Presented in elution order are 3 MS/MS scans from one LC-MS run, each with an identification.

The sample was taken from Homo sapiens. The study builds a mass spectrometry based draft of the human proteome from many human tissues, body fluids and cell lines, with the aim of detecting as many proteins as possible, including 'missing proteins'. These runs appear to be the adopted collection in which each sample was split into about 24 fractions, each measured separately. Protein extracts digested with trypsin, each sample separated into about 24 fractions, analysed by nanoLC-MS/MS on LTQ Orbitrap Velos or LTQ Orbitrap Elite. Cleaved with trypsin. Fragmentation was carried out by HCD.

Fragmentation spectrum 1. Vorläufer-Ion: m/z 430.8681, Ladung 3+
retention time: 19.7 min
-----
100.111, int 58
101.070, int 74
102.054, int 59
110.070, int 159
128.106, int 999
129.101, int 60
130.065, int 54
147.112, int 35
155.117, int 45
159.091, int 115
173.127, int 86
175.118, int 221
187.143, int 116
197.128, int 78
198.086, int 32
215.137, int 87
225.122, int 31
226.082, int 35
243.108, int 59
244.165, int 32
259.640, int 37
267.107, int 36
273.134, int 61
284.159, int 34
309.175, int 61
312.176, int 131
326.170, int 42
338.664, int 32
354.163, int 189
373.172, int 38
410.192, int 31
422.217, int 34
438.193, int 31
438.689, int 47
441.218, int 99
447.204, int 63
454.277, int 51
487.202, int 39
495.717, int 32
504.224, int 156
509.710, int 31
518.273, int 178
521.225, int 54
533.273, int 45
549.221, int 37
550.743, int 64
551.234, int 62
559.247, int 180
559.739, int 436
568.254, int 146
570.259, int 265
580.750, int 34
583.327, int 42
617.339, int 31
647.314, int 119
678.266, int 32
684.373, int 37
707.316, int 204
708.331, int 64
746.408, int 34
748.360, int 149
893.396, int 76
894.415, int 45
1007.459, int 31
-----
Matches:
  [Acetyl]-IQNWHEEHR - secure, 99%
Matched intensity: 62% | Bond coverage: 8 of 8 | Species: Homo sapiens | Neutral mass: 1289.582 Da
Explained peaks:
128.106 → a1
559.739 → y8-NH3^2
570.259 → y4
175.118 → y1
707.316 → y5
354.163 → y5^2
559.247 → y8-H2O^2
110.070 → imm H
504.224 → y7^2
568.254 → y8^2
312.176 → y2
159.091 → imm W
441.218 → y3
893.396 → y6
101.070 → imm Q
447.204 → y6^2
243.108 → int(QN)
102.054 → imm E
438.689 → y6-NH3^2
267.107 → int(HE)
284.159 → b2
438.193 → y6-H2O^2

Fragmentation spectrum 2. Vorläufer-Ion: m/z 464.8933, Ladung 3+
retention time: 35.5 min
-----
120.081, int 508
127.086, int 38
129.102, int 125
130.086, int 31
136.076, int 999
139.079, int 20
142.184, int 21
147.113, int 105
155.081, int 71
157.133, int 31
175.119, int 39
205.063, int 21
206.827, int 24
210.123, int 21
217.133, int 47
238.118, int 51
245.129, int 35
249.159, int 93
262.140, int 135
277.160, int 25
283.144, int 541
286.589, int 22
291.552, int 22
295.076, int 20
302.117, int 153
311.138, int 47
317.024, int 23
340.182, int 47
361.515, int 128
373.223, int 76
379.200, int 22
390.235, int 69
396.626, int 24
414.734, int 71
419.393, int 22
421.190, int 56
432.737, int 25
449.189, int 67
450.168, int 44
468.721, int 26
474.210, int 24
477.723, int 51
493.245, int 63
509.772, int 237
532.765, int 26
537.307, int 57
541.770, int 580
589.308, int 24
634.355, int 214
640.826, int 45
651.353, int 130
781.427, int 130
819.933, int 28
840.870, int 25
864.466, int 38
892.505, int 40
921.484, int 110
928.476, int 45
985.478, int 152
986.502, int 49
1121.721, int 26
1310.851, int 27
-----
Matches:
  YFPGM[Oxidation]FPFKDK - secure, 99%
Matched intensity: 79% | Bond coverage: 8 of 10 | Species: Homo sapiens | Neutral mass: 1391.658 Da
Explained peaks:
136.076 → imm Y
541.770 → y9^2
283.144 → a2
120.081 → imm F
509.772 → y9-CH4SO^2
634.355 → y5
302.117 → int(PGM[Oxidation])
985.478 → y8
262.140 → y2
781.427 → y6
361.515 → y9^3
129.102 → y1-H2O
921.484 → y8-CH4SO
147.113 → y1
373.223 → int(PFK)
155.081 → int(PG)
390.235 → y3
449.189 → int(FPGM[Oxidation])
493.245 → y8^2
537.307 → y4
217.133 → int(FP-CO)
311.138 → b2
864.466 → y7-CH4SO
127.086 → int(PG-CO)
245.129 → int(FP)
130.086 → y1-NH3
532.765 → y9-H2O^2
205.063 → int(GM[Oxidation])

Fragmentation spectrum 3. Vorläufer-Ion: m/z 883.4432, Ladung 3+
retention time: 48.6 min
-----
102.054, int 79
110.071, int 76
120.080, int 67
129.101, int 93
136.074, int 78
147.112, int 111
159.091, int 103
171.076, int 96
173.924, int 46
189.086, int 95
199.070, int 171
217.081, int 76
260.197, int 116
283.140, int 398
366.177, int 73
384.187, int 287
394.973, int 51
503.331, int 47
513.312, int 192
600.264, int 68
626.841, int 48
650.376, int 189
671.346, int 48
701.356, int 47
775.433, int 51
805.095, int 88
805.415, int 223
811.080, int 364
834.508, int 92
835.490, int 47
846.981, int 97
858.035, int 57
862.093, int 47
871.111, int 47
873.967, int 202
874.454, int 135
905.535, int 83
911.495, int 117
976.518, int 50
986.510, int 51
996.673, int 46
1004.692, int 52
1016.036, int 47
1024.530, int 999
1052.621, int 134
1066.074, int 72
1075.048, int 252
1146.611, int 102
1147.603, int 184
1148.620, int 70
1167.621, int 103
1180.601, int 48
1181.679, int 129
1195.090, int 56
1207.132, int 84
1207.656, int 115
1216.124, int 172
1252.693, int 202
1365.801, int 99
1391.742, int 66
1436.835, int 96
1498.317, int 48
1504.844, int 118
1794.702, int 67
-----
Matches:
  [Carbamyl]-SSPGQTPEEGAQALAEFAALHGPALR - probable, 90%
Matched intensity: 45% | Bond coverage: 10 of 25 | Species: Homo sapiens | Neutral mass: 2647.308 Da
Explained peaks:
1024.530 → y20^2
283.140 → int(PGQ)
384.187 → int(PGQT)
1075.048 → y21^2
1252.693 → y12
513.312 → y5
650.376 → y6
1216.124 → y24^2
1052.621 → y10
911.495 → y18^2
834.508 → y8
1207.132 → y24-H2O^2
905.535 → y9
102.054 → imm E
110.071 → imm H
120.080 → imm F
626.841 → y12^2
1016.036 → y20-NH3^2